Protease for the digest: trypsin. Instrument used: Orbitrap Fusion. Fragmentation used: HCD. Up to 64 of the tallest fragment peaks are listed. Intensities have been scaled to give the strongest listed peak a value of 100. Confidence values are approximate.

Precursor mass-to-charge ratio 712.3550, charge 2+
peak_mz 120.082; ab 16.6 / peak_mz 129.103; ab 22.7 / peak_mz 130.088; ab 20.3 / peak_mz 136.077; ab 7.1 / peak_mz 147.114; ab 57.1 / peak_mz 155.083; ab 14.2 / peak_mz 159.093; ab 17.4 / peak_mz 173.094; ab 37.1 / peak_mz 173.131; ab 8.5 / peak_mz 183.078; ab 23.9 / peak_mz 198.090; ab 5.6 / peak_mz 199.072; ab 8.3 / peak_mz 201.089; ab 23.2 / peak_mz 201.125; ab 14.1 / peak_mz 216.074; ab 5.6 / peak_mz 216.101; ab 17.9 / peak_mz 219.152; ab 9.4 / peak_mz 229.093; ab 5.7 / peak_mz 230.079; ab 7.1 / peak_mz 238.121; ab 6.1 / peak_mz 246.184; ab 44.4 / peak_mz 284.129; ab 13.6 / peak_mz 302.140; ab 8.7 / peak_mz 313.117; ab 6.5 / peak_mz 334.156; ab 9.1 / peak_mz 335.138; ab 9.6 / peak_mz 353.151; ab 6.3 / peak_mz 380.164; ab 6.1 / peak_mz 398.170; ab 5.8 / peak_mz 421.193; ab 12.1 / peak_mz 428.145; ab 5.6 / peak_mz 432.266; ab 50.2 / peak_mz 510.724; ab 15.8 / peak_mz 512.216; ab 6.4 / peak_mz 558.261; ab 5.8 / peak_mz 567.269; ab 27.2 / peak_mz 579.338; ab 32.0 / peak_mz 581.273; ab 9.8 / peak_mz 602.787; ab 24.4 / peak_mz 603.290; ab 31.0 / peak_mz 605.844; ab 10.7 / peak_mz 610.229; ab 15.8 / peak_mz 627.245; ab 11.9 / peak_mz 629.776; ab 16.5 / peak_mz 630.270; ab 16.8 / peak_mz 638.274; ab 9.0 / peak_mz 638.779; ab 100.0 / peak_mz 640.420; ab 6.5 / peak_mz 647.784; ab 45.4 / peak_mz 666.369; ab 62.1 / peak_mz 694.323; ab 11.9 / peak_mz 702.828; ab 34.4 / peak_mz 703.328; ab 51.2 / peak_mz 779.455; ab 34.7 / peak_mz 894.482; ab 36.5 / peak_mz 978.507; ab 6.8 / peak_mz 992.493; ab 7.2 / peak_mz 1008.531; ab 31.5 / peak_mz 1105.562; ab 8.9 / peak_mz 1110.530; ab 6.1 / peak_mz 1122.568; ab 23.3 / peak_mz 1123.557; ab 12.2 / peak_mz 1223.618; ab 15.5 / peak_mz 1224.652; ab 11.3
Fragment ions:
mz,ion
147.114,y1 +K
246.184,y2 +V
432.266,y3 +W
579.338,y4 +F
666.369,y5 +S
779.455,y6 +L
894.482,y7 +D
1008.531,y8 +N
1122.568,y9 +N
1223.618,y10 +T
201.089,b2 +EA
302.140,b3 +T
129.103,y1-H2O
130.088,y1-NH3
183.078,b2-H2O
284.129,b3-H2O
398.170,b4-H2O
512.216,b5-H2O
627.245,b6-H2O
173.094,a2
173.131,int LS-CO
198.090,int TN-H2O
201.125,int LS
216.101,int TN
230.079,int ND
421.193,int SFW
120.082,F immonium
159.093,W immonium
First choice: EATNNDLSFWVK (99%)
Molecular formula: C64H94N16O21
Precursor mass error: +12.3 ppm